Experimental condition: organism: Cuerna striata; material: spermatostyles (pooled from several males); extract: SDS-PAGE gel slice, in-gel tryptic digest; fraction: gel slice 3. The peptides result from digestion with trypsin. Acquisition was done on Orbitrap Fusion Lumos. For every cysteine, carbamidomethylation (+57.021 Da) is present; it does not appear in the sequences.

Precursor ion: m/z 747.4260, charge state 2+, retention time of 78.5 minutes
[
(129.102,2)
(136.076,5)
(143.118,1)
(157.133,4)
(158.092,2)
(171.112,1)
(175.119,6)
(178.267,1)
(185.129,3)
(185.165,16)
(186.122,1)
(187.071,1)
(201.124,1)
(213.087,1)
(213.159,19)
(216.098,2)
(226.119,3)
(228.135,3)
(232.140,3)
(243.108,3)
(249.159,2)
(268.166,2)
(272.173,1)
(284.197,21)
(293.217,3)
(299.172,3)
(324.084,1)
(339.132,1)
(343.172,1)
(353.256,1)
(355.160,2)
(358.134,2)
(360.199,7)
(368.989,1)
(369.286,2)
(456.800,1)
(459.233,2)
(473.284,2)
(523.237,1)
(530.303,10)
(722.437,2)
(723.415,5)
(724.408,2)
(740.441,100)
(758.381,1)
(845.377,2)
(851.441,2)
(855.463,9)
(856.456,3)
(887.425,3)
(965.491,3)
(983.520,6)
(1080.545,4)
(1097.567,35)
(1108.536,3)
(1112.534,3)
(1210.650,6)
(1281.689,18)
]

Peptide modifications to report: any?
No, nothing to report.

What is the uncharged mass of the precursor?
The expression (m/z − 1.00728) × 2 evaluates to 1492.837 Da.

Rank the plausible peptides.
VIAINQDPLGIQGR
Probability: 99%

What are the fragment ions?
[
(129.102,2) ?
(136.076,5) ?
(143.118,1) internal-LG-CO
(157.133,4) internal-IA-CO
(158.092,2) y1-NH3
(171.112,1) internal-LG
(175.119,6) y1
(178.267,1) ?
(185.129,3) internal-IA
(185.165,16) a2
(186.122,1) ?
(187.071,1) ?
(201.124,1) ?
(213.087,1) internal-DP
(213.159,19) b2
(216.098,2) ?
(226.119,3) ?
(228.135,3) internal-IN
(232.140,3) y2
(243.108,3) internal-NQ
(249.159,2) ?
(268.166,2) internal-PLG
(272.173,1) ?
(284.197,21) b3
(293.217,3) ?
(299.172,3) internal-AIN
(324.084,1) ?
(339.132,1) ?
(343.172,1) y3-NH3
(353.256,1) ?
(355.160,2) ?
(358.134,2) internal-NQD
(360.199,7) y3
(368.989,1) ?
(369.286,2) ?
(456.800,1) ?
(459.233,2) ?
(473.284,2) y4
(523.237,1) ?
(530.303,10) y5
(722.437,2) ?
(723.415,5) y7-NH3
(724.408,2) ?
(740.441,100) y7
(758.381,1) ?
(845.377,2) ?
(851.441,2) ?
(855.463,9) y8
(856.456,3) ?
(887.425,3) ?
(965.491,3) ?
(983.520,6) y9
(1080.545,4) y10-NH3
(1097.567,35) y10
(1108.536,3) ?
(1112.534,3) ?
(1210.650,6) y11
(1281.689,18) y12
]

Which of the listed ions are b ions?
b2 and b3.

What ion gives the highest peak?
m/z 740.441 is assigned as y7, that is, the last 7 residues (PLGIQGR), charge 1+.

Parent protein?
Alpha-galactosidase (g.29026, A0A1B6FU31, Cuerna arida), residues 306 to 319.

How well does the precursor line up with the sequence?
Calculation gives m/z 747.4254, hence an error of +0.9 ppm.